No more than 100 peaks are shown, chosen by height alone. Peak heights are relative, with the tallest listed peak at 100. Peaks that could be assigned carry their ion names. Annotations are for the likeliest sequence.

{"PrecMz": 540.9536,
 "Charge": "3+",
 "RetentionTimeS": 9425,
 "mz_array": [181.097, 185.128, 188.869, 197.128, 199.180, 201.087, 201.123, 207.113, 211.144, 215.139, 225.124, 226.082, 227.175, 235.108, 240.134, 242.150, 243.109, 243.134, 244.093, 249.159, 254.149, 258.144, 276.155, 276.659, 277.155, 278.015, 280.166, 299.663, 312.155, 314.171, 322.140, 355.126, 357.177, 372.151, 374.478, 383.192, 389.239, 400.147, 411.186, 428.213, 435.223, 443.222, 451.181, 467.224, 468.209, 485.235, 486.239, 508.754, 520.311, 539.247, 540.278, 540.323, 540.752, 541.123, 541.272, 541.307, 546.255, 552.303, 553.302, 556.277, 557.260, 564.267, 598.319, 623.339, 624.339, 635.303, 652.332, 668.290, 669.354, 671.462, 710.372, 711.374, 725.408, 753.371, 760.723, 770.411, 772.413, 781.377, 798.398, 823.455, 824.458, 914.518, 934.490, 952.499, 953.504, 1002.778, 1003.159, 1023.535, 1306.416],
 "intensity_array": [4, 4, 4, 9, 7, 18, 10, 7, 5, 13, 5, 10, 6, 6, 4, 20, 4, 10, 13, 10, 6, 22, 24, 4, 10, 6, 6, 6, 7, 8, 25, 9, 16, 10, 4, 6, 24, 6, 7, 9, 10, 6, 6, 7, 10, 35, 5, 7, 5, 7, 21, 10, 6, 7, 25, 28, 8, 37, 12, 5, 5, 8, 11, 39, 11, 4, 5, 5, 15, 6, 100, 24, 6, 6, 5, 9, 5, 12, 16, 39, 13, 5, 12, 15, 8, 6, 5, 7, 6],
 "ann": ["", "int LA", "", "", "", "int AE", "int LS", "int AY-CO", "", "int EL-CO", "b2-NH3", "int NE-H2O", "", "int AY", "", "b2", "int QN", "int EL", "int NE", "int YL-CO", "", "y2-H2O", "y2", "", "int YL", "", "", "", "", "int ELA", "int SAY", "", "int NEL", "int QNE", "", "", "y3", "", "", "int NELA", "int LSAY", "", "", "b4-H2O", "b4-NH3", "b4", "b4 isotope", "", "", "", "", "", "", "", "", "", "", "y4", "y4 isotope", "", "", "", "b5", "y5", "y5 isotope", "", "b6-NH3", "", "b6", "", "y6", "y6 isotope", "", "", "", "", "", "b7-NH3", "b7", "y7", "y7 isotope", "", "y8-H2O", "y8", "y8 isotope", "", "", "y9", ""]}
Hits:
1. LQNELAELSAYLEK [confident, 99%]
Mods: none
Precursor error: -1.0 ppm
Intensity explained: 69%
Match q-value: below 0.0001
Species: Chlorobaculum tepidum
Order not shown by the fragments: L1-Q2, N3-E4, E13-K14

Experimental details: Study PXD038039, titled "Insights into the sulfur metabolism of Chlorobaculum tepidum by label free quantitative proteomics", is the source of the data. Biological source: Chlorobaculum tepidum TLS. Recorded for this sample: material: whole cell lysate; time: 20 hours post incubation. The enzyme used for digestion was trypsin. Fragment ions were generated by HCD.